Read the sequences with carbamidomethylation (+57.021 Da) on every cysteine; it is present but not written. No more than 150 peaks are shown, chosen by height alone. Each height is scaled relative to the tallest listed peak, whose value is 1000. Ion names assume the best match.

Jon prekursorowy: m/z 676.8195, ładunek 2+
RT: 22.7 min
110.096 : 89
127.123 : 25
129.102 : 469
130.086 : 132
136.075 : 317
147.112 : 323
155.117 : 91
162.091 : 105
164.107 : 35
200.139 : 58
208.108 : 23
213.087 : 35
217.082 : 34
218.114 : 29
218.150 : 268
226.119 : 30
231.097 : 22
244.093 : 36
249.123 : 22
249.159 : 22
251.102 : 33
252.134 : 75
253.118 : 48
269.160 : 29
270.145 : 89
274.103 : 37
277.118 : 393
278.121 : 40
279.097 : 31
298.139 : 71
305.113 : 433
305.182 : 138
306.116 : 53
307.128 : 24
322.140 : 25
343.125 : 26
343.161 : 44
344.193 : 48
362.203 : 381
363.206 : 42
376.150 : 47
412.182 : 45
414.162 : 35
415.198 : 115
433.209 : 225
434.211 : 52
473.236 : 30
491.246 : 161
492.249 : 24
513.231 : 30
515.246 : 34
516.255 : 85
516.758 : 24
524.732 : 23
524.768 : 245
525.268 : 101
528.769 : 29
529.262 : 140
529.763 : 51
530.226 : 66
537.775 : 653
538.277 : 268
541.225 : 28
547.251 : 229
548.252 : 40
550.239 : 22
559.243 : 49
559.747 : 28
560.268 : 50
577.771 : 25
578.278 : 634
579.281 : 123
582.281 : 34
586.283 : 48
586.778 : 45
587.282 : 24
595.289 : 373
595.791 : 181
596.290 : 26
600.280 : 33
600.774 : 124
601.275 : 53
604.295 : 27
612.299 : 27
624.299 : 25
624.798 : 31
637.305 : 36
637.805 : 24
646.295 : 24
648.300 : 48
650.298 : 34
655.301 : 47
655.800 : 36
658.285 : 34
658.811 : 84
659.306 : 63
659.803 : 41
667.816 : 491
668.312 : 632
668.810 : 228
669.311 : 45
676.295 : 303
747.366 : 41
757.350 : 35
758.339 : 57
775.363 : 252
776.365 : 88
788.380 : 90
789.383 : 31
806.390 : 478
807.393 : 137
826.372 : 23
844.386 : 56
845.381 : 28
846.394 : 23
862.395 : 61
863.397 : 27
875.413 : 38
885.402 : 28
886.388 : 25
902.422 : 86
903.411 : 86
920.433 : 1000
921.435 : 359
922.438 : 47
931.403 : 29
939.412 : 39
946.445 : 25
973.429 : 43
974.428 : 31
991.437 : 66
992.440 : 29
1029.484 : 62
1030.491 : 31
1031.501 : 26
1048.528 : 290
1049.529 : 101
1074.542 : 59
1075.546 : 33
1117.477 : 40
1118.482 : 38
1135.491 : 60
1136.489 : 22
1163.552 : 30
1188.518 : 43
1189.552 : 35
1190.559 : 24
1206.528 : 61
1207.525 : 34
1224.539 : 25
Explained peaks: 147.112 (y1 +K) | 218.150 (y2 +A) | 305.182 (y3 +S) | 362.203 (y4 +G) | 491.246 (y5 +E) | 578.278 (y6 +S) | 806.390 (y8 +EV) | 920.433 (y9 +N) | 1048.528 (y10 +K) | 524.768 (y10++) | 1163.552 (y11 +D) | 582.281 (y11++) | 305.113 (b2 +[Delta:H(2)C(2)]-YD) | 433.209 (b3 +K) | 547.251 (b4 +N) | 775.363 (b6 +EV) | 862.395 (b7 +S) | 991.437 (b8 +E) | 524.732 (b9++ +G) | 1135.491 (b10 +S) | 1206.528 (b11 +A) | 129.102 (y1-H2O) | 130.086 (y1-NH3) | 200.139 (y2-H2O) | 344.193 (y4-H2O) | 473.236 (y5-H2O) | 560.268 (y6-H2O) | 788.380 (y8-H2O) | 902.422 (y9-H2O) | 903.411 (y9-NH3) | 516.255 (y10-NH3++) | 415.198 (b3-H2O) | 530.226 (b4-NH3) | 658.285 (b5-H2O) | 757.350 (b6-H2O) | 758.339 (b6-NH3) | 844.386 (b7-H2O) | 973.429 (b8-H2O) | 1117.477 (b10-H2O) | 559.243 (b10-H2O++) | 1188.518 (b11-H2O) | 162.091 (a1) | 277.118 (a2) | 747.366 (a6) | 667.816 (prec-H2O++) | 668.312 (prec-NH3++) | 217.082 (int(SE)) | 244.093 (int(NE)) | 274.103 (int(SEG)) | 343.161 (int(NEV)) | 136.075 (imm Y) | 278.121 (a2 iso1) | 306.116 (b2 iso1) | 363.206 (y4 iso1) | 434.211 (b3 iso1) | 492.249 (y5 iso1) | 516.758 (y10-NH3++ iso1) | 525.268 (y10++ iso1) | 548.252 (b4 iso1) | 559.747 (b10-H2O++ iso1) | 579.281 (y6 iso1) | 668.810 (prec-NH3++ iso1) | 669.311 (prec-NH3++ iso2) | 776.365 (b6 iso1) | 789.383 (y8-H2O iso1) | 807.393 (y8 iso1) | 863.397 (b7 iso1) | 921.435 (y9 iso1) | 922.438 (y9 iso2) | 974.428 (b8-H2O iso1) | 992.440 (b8 iso1) | 1049.529 (y10 iso1) | 1118.482 (b10-H2O iso1) | 1136.489 (b10 iso1) | 1207.525 (b11 iso1)
Top hit: [Delta:H(2)C(2)]-YDKNEVSEGSAK (confidence 90%)
Modifications: an acetaldehyde adduct on the N-terminus
Error: -0.8 ppm
Matched intensity: 70%
Backbone bonds with an ion: 10 of 11
Source protein: PorT family protein (CUC04_04365, A0A2G9IFZ3)
Position in protein: 161-172
Taxon: Prevotella intermedia
Residues whose order the peaks leave open: E5-V6

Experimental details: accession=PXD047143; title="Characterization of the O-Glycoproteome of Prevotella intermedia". Sample from Prevotella intermedia ATCC 25611 = DSM 20706. The enzyme used for digestion was trypsin. Instrument | Orbitrap Fusion Lumos.